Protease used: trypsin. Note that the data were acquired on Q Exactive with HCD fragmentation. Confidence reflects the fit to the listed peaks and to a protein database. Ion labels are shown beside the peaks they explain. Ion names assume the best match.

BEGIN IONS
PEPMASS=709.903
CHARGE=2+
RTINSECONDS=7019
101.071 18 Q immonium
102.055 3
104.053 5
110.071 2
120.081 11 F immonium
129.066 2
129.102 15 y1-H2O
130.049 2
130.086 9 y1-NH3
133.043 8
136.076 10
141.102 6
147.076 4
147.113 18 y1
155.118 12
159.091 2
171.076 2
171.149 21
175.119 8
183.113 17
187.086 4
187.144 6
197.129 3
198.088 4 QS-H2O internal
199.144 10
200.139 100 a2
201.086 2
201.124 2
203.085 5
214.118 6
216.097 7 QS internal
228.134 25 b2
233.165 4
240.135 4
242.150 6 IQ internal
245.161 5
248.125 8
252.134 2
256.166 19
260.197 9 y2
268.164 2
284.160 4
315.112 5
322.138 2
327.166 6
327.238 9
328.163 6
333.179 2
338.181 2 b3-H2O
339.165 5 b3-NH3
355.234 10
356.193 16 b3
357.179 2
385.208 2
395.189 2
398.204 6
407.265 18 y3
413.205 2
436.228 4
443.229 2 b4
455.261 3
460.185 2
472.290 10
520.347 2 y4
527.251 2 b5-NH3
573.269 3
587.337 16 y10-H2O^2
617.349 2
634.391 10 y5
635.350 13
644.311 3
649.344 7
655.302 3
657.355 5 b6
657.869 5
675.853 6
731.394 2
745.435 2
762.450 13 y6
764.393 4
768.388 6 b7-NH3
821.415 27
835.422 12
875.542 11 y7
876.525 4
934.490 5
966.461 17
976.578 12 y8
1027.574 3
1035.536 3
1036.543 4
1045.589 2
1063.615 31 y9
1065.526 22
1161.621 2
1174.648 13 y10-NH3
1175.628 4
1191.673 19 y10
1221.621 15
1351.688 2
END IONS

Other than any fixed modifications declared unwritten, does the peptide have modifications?
No, none.

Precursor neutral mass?
1417.791 Da, found by subtracting 1.00728 from the m/z and multiplying the difference by 2.

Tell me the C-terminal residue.
K (lysine).

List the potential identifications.
NIQSTLQNIFLK
Chance of being right: 99%